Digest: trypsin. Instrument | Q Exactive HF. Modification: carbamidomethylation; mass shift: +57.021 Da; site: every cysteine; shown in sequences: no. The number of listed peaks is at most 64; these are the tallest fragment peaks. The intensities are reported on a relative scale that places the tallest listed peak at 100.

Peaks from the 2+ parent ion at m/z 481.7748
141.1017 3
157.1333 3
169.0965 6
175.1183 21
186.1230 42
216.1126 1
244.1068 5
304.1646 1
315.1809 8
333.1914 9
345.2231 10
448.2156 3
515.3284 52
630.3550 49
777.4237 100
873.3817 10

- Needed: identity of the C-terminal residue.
  It is arginine (R).

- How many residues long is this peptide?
  9 residues long.

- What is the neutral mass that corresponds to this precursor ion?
  Applying (m/z − 1.00728) × 2 yields 961.535 Da.

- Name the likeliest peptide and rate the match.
  GKFDGLAVR
Confidence: very high, 99%

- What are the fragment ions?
  777.4237 → y7
515.3284 → y5
630.3550 → y6
186.1230 → b2
175.1183 → y1
345.2231 → y3
333.1914 → b3
315.1809 → b3-H2O
169.0965 → b2-NH3
448.2156 → b4

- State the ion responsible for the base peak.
  Assignment for m/z 777.4237: y7, i.e. the last 7 residues (FDGLAVR), charge 1+.

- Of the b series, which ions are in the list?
  b2, b3 and b4.

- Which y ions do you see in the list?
  y1, y3, y5, y6 and y7.